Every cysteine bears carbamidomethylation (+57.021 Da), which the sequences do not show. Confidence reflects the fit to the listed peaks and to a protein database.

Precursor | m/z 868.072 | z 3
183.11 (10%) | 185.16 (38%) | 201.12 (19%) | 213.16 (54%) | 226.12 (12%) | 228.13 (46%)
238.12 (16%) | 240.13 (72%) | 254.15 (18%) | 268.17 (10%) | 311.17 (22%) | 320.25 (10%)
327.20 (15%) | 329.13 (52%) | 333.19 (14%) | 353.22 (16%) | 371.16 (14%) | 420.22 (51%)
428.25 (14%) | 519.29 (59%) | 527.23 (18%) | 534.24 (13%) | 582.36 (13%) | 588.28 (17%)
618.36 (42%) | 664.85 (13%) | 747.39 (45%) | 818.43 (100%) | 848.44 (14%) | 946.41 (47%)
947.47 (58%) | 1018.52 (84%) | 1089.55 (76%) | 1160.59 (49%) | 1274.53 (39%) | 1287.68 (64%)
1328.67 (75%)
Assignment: AGVVTCPTCPACPAAAAEAEVVSSAR (prob. 0.99)
Mods: only the fixed ones
Matched intensity: 78%
From protein: Adenylyl-sulfate kinase (PANT1444_LOCUS11731, A0A7S0HQZ9)
Location: 140-165
Measured neutral mass: 2601.194 Da
Order not fixed by the main ion series: A1-V3, P7-C9, P10-C12, P13-A14, S24-R26
Peak assignments: 333.19 is y3+, 420.22 is y4+, 519.29 is y5+, 618.36 is y6+, 747.39 is y7+, 818.43 is y8+, 947.47 is y9+, 1018.52 is y10+, 1089.55 is y11+, 1160.59 is y12+, 1328.67 is y14+, 664.85 is y14++, 228.13 is b3+, 327.20 is b4+, 428.25 is b5+, 588.28 is b6+, 946.41 is b9+, 1274.53 is b12+, 183.11 is int VT-H2O, 201.12 is int VT, 240.13 is int PAA, 311.17 is int PAAA, 329.13 is int CPA, 527.23 is int PTCPA

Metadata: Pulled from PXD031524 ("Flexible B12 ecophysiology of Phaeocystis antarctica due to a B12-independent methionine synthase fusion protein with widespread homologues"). Sample species: Phaeocystis antarctica. Proteins were proteolysed with trypsin. Spectrometer: Q Exactive.